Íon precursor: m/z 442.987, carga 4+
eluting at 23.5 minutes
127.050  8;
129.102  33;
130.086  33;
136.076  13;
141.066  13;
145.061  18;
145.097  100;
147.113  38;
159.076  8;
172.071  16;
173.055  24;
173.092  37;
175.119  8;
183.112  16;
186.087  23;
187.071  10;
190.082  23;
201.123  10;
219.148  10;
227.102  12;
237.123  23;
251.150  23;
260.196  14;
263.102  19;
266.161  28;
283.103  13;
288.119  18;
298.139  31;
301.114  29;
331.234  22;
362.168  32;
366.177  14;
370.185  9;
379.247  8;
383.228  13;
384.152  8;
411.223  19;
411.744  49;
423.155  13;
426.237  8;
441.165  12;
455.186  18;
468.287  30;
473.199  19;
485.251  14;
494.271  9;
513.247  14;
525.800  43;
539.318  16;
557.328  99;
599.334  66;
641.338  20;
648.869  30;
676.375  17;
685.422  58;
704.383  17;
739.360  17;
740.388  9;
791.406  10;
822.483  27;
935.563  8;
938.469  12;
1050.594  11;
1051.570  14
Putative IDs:
- TADGQVFDLHKPEAIK (prob. 99%)
Calculated monoisotopic mass: 1767.9155 Da
Share of listed intensity explained: 78%
Backbone bonds with an ion: 12 of 15
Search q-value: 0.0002
From protein: Larval serum protein 1 gamma chain (Lsp1gamma, P11997)
Protein positions: 408-423
Protein's organism: Drosophila melanogaster
Observed mass: 1767.919 Da
Residues the ladder does not order: T1-A2, G4-Q5, P12-E13
Ion assignments: {"129.102": "y1-18", "130.086": "y1-17", "145.061": "DG-28 internal", "145.097": "a2", "147.113": "y1", "159.076": "AD-28 internal", "173.055": "DG internal", "173.092": "b2", "186.087": "GQ internal", "187.071": "AD internal", "227.102": "PE internal", "251.150": "LH internal", "260.196": "y2", "263.102": "FD internal", "266.161": "HK internal", "288.119": "b3", "298.139": "PEA internal", "301.114": "DGQ internal", "331.234": "y3", "362.168": "VFD internal", "366.177": "DLH internal", "379.247": "LHK internal", "411.223": "PEAI internal", "411.744": "y7^2", "426.237": "KPEA internal", "455.186": "b5-18", "468.287": "y8^2", "473.199": "b5", "494.271": "DLHK internal", "513.247": "FDLH internal", "525.800": "y9^2", "539.318": "y5-18", "557.328": "y5", "599.334": "y10^2", "648.869": "y11^2", "685.422": "y6", "704.383": "y12-17^2", "822.483": "y7", "935.563": "y8", "1050.594": "y9"}

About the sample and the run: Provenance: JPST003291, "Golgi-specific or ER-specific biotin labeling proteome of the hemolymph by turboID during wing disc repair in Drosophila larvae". The sample derives from Drosophila melanogaster. Conditions of this sample: material: larval hemolymph; genotype: fat body Mgat2-V5-TurboID (Golgi-targeted); treatment: wing disc ablation. Digest: trypsin. Instrument: Q Exactive; fragmentation: HCD.